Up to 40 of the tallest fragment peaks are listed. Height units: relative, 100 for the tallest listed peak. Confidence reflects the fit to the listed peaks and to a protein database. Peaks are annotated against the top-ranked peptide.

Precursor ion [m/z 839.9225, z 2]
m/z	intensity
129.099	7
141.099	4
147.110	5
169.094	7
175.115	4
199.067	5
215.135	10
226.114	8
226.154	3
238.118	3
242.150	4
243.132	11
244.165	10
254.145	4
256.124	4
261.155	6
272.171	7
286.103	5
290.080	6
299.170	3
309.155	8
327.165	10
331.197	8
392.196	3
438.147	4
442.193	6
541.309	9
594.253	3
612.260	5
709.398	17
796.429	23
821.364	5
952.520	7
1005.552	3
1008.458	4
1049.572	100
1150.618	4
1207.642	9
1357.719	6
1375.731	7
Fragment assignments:
- y2 +PR, 272.171
- y5 +PAT, 541.309
- y7 +PA, 709.398
- y8 +S, 796.429
- y10 +GV, 952.520
- y11 +P, 1049.572
- y12 +T, 1150.618
- y13 +G, 1207.642
- y15 +PA, 1375.731
- y15-H2O, 1357.719
- b3-H2O, 286.103
- b7-H2O, 612.260
- int(PAGT), 327.165
Match: DTSPAGTPGVSPAPATPR
ID confidence: almost certain, 99%
Runners-up: -
Calculated mass: 1677.8322 Da; Share of listed intensity explained: 58%; Backbone bonds with an ion: 9 of 17; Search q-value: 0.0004; Organism: Spodoptera frugiperda; Precursor neutral mass: 1677.830 Da

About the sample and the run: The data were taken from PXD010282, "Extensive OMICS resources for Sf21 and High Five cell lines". The study covers Spodoptera frugiperda and Trichoplusia ni. The peptides come from proteins digested with trypsin. Note that fragments of known charge are reported as if singly charged.